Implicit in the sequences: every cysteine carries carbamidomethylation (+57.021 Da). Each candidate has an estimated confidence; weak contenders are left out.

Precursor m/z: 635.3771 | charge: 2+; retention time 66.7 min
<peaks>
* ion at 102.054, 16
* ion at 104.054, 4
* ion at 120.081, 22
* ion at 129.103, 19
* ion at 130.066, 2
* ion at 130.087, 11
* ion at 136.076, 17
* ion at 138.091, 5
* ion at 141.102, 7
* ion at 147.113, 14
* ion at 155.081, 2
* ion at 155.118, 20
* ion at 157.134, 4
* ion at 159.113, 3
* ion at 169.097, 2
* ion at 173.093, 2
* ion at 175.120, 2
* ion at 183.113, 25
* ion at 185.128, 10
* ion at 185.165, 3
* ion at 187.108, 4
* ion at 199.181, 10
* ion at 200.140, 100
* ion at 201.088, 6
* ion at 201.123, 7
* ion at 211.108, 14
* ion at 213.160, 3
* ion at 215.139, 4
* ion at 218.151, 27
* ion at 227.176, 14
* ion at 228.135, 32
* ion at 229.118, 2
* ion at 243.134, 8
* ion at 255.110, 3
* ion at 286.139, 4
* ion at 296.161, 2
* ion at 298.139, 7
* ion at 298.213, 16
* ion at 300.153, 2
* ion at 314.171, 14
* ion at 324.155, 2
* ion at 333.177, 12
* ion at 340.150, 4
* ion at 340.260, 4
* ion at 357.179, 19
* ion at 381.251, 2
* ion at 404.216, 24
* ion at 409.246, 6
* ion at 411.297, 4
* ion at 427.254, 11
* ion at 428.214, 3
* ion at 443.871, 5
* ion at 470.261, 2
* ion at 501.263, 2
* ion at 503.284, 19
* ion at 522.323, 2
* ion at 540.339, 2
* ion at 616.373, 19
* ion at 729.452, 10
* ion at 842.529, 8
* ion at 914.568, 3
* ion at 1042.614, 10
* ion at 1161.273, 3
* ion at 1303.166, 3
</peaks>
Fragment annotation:
mz,ion
102.054,immonium E
129.103,y1-H2O
130.087,y1-NH3
147.113,y1
157.134,int AL-CO
173.093,int EA-CO
185.128,int AL
185.165,int LV-CO
199.181,int LL-CO
200.140,a2
201.088,int EA
201.123,y2-NH3
211.108,b2-NH3
213.160,int LV
215.139,int LE-CO
218.151,y2
227.176,int LL
228.135,b2
243.134,int LE
286.139,int VAD
296.161,int LEA-H2O
298.213,int ALL
314.171,int LEA
333.177,y3
340.150,b3-NH3
340.260,int LLL
357.179,b3
404.216,y4
411.297,int ALLL
427.254,int LEAL
428.214,b4
503.284,y5
616.373,y6
729.452,y7
842.529,y8
1042.614,y10
Proposed peptide: NLEALLLVADAK
Posterior probability: 99%
Modifications: none; Formula: C57H100N14O18; Calculated monoisotopic mass: 1268.7340 Da; Error: +4.4 ppm; Matched intensity: 75%; Source protein: ATP-dependent protease subunit HslV (hslV, A0AA87NP18); Measured neutral mass: 1268.740 Da; Stretches of unproven order: N1-L2

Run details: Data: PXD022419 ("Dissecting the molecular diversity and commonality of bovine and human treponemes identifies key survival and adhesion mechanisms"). Sample conditions: material: cell pellet. Protease used: trypsin. Which instrument? Q Exactive.